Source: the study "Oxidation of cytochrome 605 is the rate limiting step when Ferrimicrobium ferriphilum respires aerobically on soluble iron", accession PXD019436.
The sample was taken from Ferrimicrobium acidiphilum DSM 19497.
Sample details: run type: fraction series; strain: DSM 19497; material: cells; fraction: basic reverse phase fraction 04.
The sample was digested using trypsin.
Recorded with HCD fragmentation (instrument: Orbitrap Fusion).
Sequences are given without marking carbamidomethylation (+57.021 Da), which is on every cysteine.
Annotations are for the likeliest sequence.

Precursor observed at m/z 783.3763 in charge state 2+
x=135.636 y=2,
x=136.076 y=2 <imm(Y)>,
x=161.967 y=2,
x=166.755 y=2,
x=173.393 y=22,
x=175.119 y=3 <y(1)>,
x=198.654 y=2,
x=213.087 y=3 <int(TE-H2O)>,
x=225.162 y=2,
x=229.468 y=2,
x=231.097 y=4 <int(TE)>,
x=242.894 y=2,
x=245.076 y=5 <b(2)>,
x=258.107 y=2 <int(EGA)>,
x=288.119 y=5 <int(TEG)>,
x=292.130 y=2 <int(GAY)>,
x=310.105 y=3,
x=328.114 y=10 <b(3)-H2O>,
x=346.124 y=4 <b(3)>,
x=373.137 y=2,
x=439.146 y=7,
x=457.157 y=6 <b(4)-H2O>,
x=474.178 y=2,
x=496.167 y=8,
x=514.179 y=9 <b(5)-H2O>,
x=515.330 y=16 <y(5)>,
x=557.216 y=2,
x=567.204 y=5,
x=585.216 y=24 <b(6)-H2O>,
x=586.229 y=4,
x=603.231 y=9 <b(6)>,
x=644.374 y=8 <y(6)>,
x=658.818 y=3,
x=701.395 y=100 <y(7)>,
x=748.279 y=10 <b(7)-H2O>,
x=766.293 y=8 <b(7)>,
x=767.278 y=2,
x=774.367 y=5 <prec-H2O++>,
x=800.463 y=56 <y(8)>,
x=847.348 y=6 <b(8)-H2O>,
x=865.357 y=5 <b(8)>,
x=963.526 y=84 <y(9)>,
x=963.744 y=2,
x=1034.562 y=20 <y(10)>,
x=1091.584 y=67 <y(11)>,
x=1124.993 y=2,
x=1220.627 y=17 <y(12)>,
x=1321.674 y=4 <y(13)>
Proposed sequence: EN[+0.9840]TEGAYVGEGGLLR
P(correct): 0.98
Alternatives: none close
PTMs: deamidation on N2
Elemental formula: C66H104N18O26
Theoretical neutral mass: 1564.7369 Da
Error: +0.7 ppm
Backbone bonds with an ion: 10 of 14
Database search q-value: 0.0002
Protein: 3-isopropylmalate dehydrogenase (leuB, A0A0D8FWL2)
Order not shown by the fragments: E1-N2, G11-L14